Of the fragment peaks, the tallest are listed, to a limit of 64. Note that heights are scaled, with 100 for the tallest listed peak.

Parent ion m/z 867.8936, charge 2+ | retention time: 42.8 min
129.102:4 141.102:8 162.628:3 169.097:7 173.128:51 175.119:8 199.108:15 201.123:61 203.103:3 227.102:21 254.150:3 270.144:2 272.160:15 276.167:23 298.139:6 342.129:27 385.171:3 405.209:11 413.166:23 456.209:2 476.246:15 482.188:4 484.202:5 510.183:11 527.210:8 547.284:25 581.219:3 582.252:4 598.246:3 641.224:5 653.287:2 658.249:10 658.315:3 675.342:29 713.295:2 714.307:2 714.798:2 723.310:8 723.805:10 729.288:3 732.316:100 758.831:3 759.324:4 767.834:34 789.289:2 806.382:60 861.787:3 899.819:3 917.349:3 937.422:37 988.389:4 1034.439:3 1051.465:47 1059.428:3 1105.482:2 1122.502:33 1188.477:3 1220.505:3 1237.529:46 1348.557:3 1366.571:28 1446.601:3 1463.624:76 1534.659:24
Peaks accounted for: {"y1": 175.12, "y2": 276.17, "y3": 405.21, "y4": 476.25, "y5": 547.28, "y6": 675.34, "y7": 806.38, "y8": 937.42, "y9": 1051.47, "y10": 1122.50, "y11": 1237.53, "y12": 1366.57, "y13": 1463.62, "y13++": 732.32, "y14": 1534.66, "y14++": 767.83, "b2": 201.12, "b3": 272.16, "y6-NH3": 658.32, "y9-NH3": 1034.44, "y10-NH3": 1105.48, "y11-NH3": 1220.51, "y12-H2O": 1348.56, "y13-NH3": 1446.60, "y13-H2O++": 723.31, "y13-NH3++": 723.81, "y14-H2O++": 758.83, "y14-NH3++": 759.32, "b3-H2O": 254.15, "a2": 173.13, "internal AP-CO": 141.10, "internal AP": 169.10, "internal PE-CO": 199.11, "internal PE": 227.10, "internal APE": 298.14, "internal PED": 342.13, "internal APED": 413.17, "internal PEDAN": 527.21, "internal PEDANM": 658.25}
Best hit: TVAPEDANMMQAAETR - 99%
Mass error: +0.8 ppm
Share of listed intensity explained: 91%
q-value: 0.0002
Order taken from the database: T1-V2

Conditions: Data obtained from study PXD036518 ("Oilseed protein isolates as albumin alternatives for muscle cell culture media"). Recorded for this sample: organism: Brassica napus; material: rapeseed protein isolate; extract: alkaline extraction, acid precipitation, soluble at pH 7.2, ultrafiltration 3 kDa. Cleaved with trypsin. Instrument and fragmentation method: Orbitrap Exploris 480, HCD.